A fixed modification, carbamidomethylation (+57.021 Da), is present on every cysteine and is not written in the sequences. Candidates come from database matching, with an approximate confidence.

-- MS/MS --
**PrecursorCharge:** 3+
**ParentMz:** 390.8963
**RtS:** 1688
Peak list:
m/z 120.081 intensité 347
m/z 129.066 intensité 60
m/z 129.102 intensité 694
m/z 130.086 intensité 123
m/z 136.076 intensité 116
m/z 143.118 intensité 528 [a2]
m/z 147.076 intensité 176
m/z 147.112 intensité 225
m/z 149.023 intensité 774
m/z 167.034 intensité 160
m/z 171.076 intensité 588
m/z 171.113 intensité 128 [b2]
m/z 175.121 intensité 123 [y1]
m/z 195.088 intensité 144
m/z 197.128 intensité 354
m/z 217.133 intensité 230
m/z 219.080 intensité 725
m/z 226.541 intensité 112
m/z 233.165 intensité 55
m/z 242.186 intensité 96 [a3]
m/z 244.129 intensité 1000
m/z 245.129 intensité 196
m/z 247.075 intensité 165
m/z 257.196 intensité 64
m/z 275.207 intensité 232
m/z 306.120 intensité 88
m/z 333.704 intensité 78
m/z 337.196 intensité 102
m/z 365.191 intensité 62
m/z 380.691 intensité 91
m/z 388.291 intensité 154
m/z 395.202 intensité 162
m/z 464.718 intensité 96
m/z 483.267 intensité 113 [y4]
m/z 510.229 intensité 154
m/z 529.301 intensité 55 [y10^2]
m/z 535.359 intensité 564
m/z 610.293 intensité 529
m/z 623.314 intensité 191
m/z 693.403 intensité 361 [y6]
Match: IGVAHPLPPNR (confidence 0.90)
Modifications: none
Formula: C53H87N17O13
Precursor mass error: +0.1 ppm
Explained intensity: 14%
Backbone bonds with an ion: 5 of 10
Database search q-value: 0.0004
Protein match: ABC transporter permease (CBS1_04830, A0ABX5QRX3)
Residues: 588-598
Measured neutral mass: 1169.667 Da
Stretches of unproven order: V3-H5, P6-L7, P8-N10

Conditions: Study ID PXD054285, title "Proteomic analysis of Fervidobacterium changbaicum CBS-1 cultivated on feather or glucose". The biological source of the sample is Fervidobacterium changbaicum. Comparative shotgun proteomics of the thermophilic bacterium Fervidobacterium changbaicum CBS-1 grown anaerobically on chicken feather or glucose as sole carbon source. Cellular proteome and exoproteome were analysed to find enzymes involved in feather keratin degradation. Recorded for this sample: strain: CBS-1; genome: CP026721. Protease for the digest: trypsin. Instrument for these spectra: Orbitrap Exploris 480.